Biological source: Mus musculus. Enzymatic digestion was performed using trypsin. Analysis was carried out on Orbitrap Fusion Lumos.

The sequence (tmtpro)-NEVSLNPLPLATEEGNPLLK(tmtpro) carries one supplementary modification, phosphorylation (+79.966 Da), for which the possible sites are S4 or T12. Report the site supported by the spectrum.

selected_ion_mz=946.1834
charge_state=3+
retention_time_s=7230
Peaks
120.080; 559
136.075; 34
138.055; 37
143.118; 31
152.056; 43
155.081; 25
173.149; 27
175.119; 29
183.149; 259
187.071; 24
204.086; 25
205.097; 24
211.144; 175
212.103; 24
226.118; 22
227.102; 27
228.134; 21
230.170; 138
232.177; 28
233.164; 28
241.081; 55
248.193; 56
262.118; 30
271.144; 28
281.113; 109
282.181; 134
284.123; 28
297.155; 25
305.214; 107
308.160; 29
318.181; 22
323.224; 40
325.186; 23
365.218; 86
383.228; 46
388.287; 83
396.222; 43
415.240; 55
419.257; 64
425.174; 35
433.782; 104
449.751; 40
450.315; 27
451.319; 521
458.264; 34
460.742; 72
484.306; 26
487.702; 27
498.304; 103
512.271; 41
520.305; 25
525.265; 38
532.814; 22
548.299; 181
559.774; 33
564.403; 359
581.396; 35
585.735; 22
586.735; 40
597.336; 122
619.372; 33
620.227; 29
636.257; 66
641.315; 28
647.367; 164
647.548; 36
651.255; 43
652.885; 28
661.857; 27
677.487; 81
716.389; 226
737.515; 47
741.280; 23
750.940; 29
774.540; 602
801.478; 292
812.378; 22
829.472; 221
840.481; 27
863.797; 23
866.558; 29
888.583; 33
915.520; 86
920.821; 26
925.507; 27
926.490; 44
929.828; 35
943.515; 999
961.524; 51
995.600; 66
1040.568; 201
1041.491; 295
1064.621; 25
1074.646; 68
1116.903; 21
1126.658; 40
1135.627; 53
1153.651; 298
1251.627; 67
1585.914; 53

With the modification on S4 there is a fit to b6 at 1041.491, b8 at 1251.627 and y12 at 1585.914; with it on T12 there is not. site: S4 | peptide: (tmtpro)-NEVS(ph)LNPLPLATEEGNPLLK(tmtpro).

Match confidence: very strong, 99%
Explained peaks: {"internal-PL-CO": 183.149, "internal-EG": 187.071, "internal-PL": 211.144, "internal-NP": 212.103, "internal-LN": 228.134, "internal-PLA": 282.181, "whole tag": 305.214, "internal-LNP": 325.186, "internal-PLAT": 383.228, "b1": 419.257, "y1": 451.319, "internal-PLATE": 512.271, "a2": 520.305, "b2": 548.299, "y2": 564.403, "a3": 619.372, "internal-PLATEE": 641.315, "b3": 647.367, "y3": 677.487, "b4-H3PO4": 716.389, "y4": 774.540, "b5-H3PO4": 829.472, "y5": 888.583, "b6-H3PO4": 943.515, "b7-H3PO4": 1040.568, "b6": 1041.491, "y7": 1074.646, "b8-H3PO4": 1153.651, "b8": 1251.627, "y12": 1585.914}